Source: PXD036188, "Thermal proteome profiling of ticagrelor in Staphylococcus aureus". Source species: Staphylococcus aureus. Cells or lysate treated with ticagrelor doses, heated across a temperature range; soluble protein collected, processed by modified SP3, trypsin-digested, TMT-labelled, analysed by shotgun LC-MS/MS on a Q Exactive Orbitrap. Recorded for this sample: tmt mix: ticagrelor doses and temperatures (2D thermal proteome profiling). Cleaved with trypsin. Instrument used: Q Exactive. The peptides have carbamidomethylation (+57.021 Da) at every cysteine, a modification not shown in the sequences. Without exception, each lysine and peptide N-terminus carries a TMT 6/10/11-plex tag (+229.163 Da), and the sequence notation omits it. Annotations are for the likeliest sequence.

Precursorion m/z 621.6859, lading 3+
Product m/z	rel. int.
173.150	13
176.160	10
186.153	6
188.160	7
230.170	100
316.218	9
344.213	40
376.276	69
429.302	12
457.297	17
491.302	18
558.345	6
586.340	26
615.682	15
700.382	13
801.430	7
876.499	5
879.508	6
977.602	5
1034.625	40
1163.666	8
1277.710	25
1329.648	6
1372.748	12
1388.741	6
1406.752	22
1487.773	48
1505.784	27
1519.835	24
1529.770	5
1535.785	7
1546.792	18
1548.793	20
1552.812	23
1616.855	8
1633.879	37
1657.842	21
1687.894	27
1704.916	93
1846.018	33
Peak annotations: y1 376.276, y2 491.302, y4 977.602, y5 1034.625, y6 1163.666, y7 1277.710, y8 1406.752, y9 1519.835, b1 344.213, b2 457.297, b3 586.340, b4 700.382, b8 1372.748, b9 1487.773, y8-H2O 1388.741, a1 316.218, a2 429.302, a3 558.345, parent-H2O+++ 615.682, intact tag 230.170
Proposed peptide: NLENEGKEDK
Assignment confidence: firm
PTMs: only the fixed ones
Error: +0.3 ppm
Matched intensity: 58%
Protein match: UPF0337 protein SAV0840 (SAV0840, Q99VG5)
Position in protein: 26-35
Taxon: Staphylococcus aureus
Neutral mass: 1862.036 Da
Order not fixed by the main ion series: K7-E8